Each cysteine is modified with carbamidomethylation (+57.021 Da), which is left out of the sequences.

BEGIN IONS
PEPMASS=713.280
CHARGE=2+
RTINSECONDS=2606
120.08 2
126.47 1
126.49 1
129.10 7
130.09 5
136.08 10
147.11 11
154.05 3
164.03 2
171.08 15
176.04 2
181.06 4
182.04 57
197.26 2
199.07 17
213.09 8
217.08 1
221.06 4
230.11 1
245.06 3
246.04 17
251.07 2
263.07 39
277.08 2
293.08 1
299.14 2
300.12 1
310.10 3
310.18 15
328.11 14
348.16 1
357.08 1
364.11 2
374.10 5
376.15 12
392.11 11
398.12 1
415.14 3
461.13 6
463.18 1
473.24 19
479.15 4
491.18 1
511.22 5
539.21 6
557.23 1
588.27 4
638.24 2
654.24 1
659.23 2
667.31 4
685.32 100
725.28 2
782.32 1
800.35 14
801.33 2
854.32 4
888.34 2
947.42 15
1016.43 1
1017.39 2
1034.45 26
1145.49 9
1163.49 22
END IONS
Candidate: DM[Oxidation]ESFDPDYYK - 0.99
Mods: oxidation on M2; Calculated mass: 1424.5442 Da; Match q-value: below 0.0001; Protein: HECT-type E3 ubiquitin transferase (SMACR_06263, A0A8S8ZDN5); Residues the ladder does not order: D1-M2
Ion assignments: 147.11 -> y1+, 310.18 -> y2+, 473.24 -> y3+, 588.27 -> y4+, 685.32 -> y5+, 800.35 -> y6+, 947.42 -> y7+, 1034.45 -> y8+, 1163.49 -> y9+, 263.07 -> b2+, 392.11 -> b3+, 479.15 -> b4+, 129.10 -> y1-H2O+, 130.09 -> y1-NH3+, 667.31 -> y5-H2O+, 1016.43 -> y8-H2O+, 1145.49 -> y9-H2O+, 199.07 -> b2-CH4SO+, 245.06 -> b2-H2O+, 328.11 -> b3-CH4SO+, 374.10 -> b3-H2O+, 415.14 -> b4-CH4SO+, 364.11 -> a3+, 213.09 -> internal DP, 217.08 -> internal ES, 277.08 -> internal M[Oxidation]E, 376.15 -> internal PDY, 491.18 -> internal DPDY, 539.21 -> internal PDYY, 136.08 -> imm. Y

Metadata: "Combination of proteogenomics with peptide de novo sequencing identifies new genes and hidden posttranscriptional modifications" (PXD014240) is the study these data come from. Organism of origin: Sordaria macrospora. Recorded for this sample: strain: R19027 (wild type); genotype: wild type; genome: PRJNA391581; material: mycelium; time: 7 days; medium: BMM liquid medium; method: trypsin digestion, pH 8. For digestion, trypsin was used.